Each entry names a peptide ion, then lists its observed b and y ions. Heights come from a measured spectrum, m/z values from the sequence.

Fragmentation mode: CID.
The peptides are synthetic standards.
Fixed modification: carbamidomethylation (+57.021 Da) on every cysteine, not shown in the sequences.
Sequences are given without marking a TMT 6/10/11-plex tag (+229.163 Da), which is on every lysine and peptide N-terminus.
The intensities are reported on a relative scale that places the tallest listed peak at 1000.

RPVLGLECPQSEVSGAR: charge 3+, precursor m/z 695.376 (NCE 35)
246.1561	10 [y2+]
303.1775	30 [y3+]
309.6639	10 [y6++]
348.2419	30 [b4++]
376.7527	180 [b5++]
386.2713	80 [b1+]
390.2096	140 [y4+]
417.2092	30 [y8++]
433.2947	230 [b6++]
465.7356	330 [y9++]
483.3241	280 [b2+]
489.2780	290 [y5+]
497.8160	1000 [b7++]
545.7509	100 [y10++]
577.8313	870 [b8++]
582.3925	50 [b3+]
610.2722	30 [y11++]
618.3206	150 [y6+]
626.3577	100 [b9++]
690.3870	30 [b10++]
705.3526	360 [y7+]
733.9030	140 [b11++]
751.8670	20 [y14++]
752.4980	30 [b5+]
798.4243	420 [b12++]
801.4012	40 [y15++]
833.4112	140 [y8+]
847.9585	270 [b13++]
849.9276	10 [y16++]
865.5821	140 [b6+]
891.4745	80 [b14++]
919.9852	90 [b15++]
930.4639	790 [y9+]
955.5038	230 [b16++]
994.6247	190 [b7+]
1090.4946	260 [y10+]
1154.6553	90 [b8+]
1219.5372	50 [y11+]
1389.6427	20 [y13+]

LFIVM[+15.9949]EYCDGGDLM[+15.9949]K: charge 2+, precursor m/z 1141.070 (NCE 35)
343.2543	111 [b1+]
376.2757	167 [y1+]
490.3227	472 [b2+]
523.3112	56 [y2+]
603.4067	667 [b3+]
636.3952	389 [y3+]
702.4752	694 [b4+]
751.4221	56 [y4+]
808.4436	56 [y5+]
849.5106	167 [b5+]
865.4651	1000 [y6+]
978.5532	333 [b6+]
980.4920	194 [y7+]
1140.5227	56 [y8+]
1141.6165	250 [b7+]
1301.6471	139 [b8+]
1303.5859	361 [y9+]
1416.6741	944 [b9+]
1432.6285	194 [y10+]
1473.6956	56 [b10+]
1530.7170	28 [b11+]
1579.6639	194 [y11+]
1645.7439	417 [b12+]
1678.7324	167 [y12+]
1758.8280	83 [b13+]
1791.8164	56 [y13+]
1905.8634	56 [b14+]
1938.8849	56 [y14+]

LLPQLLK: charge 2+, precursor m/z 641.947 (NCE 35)
343.2543	390 [b1+]
376.2757	150 [y1+]
414.2812	30 [y5++]
456.3383	720 [b2+]
470.8233	30 [y6++]
489.3598	100 [y2+]
602.4438	60 [y3+]
681.4497	30 [b4+]
730.5024	40 [y4+]
794.5338	70 [b5+]
827.5552	1000 [y5+]
907.6178	80 [b6+]
940.6393	180 [y6+]

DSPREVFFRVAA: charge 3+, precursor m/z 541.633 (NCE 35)
343.1952	190 [b4++]
345.1971	619 [b1+]
407.7165	127 [b5++]
416.2616	48 [y4+]
432.2292	206 [b2+]
457.2507	63 [b6++]
530.7849	206 [b7++]
547.8089	32 [y9++]
563.3300	143 [y5+]
596.3353	79 [y10++]
604.3191	317 [b8++]
639.8513	1000 [y11++]
682.3696	16 [b9++]
710.3984	317 [y6+]
809.4669	175 [y7+]
938.5094	159 [y8+]

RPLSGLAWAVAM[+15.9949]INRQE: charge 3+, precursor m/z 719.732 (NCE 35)
370.7345	30 [b5++]
427.2765	61 [b6++]
432.2201	61 [y3+]
462.7950	242 [b7++]
546.2631	242 [y4+]
555.8347	455 [b8++]
591.3533	1000 [b9++]
617.3058	30 [y10++]
640.8875	788 [b10++]
652.8244	485 [y11++]
659.3471	212 [y5+]
676.4060	939 [b11++]
683.4402	61 [b4+]
749.9237	364 [b12++]
806.3825	455 [y6+]
853.5457	61 [b6+]
863.4872	182 [b14++]
877.4196	424 [y7+]
924.5828	273 [b7+]
941.5378	273 [b15++]
976.4880	273 [y8+]
1005.5671	91 [b16++]
1047.5251	151 [y9+]
1110.6621	61 [b8+]
1181.6992	121 [b9+]
1280.7677	61 [b10+]

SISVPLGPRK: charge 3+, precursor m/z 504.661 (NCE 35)
188.6415	41 [y1++]
315.2184	52 [y3++]
317.2022	186 [b1+]
343.7292	82 [y4++]
376.2757	289 [y1+]
400.2712	31 [y5++]
430.2863	124 [b2+]
448.7976	196 [y6++]
498.3318	278 [y7++]
517.3184	299 [b3+]
532.3768	10 [y2+]
541.8478	299 [y8++]
568.8531	175 [b9++]
598.3898	959 [y9++]
616.3867	1000 [b4+]
629.4296	21 [y3+]
686.4510	41 [y4+]
713.4395	21 [b5+]
799.5352	31 [y5+]
826.5236	247 [b6+]
883.5450	72 [b7+]
896.5879	217 [y6+]
1082.6884	21 [y8+]